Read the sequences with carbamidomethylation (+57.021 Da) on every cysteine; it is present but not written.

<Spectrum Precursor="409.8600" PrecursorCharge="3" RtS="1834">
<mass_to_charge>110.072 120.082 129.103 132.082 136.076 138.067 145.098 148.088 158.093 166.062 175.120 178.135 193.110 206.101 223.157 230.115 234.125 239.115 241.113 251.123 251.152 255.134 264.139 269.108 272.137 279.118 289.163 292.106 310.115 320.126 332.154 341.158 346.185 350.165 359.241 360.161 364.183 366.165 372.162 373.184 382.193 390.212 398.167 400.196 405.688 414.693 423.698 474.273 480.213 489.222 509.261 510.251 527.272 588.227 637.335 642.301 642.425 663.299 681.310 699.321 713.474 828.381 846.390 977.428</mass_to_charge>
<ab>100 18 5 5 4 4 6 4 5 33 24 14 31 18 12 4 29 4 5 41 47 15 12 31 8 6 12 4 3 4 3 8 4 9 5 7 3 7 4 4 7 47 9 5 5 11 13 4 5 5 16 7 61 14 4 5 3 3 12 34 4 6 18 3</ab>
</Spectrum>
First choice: IHMFGDHTNR
Confidence in the match: very likely
Modifications: none; Monoisotopic mass: 1226.5615 Da; Mass error: -2.7 ppm; Backbone bonds with an ion: 8 of 9; Protein: WD and tetratricopeptide repeats protein 1 (WDTC1, Q8N5D0); Species: Homo sapiens; Observed mass: 1226.558 Da; Order not fixed by the main ion series: I1-H2
Fragment ions: {"110.07": "Imm-H", "120.08": "Imm-F", "158.09": "y1-NH3", "175.12": "y1", "223.16": "a2", "239.12": "int. HT", "241.11": "int. HM-CO", "251.12": "int. MF-CO", "251.15": "b2", "255.13": "y4-H2O++", "264.14": "y4++", "269.11": "int. HM", "272.14": "y2-NH3", "279.12": "int. MF", "289.16": "y2", "310.12": "int. GDH", "320.13": "int. FGD", "341.16": "y6-H2O++", "350.17": "y6++", "364.18": "b3-H2O", "373.18": "y3-NH3", "382.19": "b3", "390.21": "y3", "414.69": "y7-H2O++", "423.70": "y7++", "480.21": "y8-H2O++", "489.22": "y8++", "509.26": "y4-H2O", "527.27": "y4", "642.30": "y5", "681.31": "y6-H2O", "699.32": "y6", "828.38": "y7-H2O", "846.39": "y7", "977.43": "y8"}

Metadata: The sample was obtained from Homo sapiens. Fragmentation used: HCD.